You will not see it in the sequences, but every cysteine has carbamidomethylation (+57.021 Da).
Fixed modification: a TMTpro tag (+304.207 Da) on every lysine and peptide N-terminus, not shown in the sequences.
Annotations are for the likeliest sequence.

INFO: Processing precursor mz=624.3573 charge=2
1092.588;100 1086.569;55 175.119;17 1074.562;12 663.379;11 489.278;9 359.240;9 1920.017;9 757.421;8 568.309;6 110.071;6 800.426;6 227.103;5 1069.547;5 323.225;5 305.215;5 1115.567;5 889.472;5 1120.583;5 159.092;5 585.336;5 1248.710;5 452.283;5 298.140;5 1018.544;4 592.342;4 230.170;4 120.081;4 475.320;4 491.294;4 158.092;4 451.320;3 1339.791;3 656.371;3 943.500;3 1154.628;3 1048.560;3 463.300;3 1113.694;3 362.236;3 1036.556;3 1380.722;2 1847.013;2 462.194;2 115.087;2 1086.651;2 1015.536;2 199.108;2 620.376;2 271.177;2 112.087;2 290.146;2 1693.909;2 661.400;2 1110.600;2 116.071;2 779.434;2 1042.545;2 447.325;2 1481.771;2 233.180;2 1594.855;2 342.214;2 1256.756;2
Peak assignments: 175.12 y1 | 359.24 y3 | 585.34 y5 | 656.37 y6 | 757.42 y7 | 491.29 b1 | 592.34 b2 | 663.38 b3 | 889.47 b5 | 158.09 y1-NH3 | 271.18 y2-NH3 | 342.21 y3-NH3 | 568.31 y5-NH3 | 463.30 a1 | 298.14 int(APE) | 112.09 imm R-NH3 | 159.09 imm W | 305.22 intact tag
Candidate sequences:
- WTAPEALR (confidence 0.80)
- WTAPEAIR (confidence 0.15)
These differ only by I and L, which have the same mass.
Neutral mass: 1246.700 Da

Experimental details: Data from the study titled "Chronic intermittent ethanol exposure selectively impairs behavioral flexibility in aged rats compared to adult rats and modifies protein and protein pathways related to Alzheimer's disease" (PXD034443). The sample material stems from Rattus norvegicus. The protein sample was treated with trypsin for digestion. For these measurements the instrument was Q Exactive HF.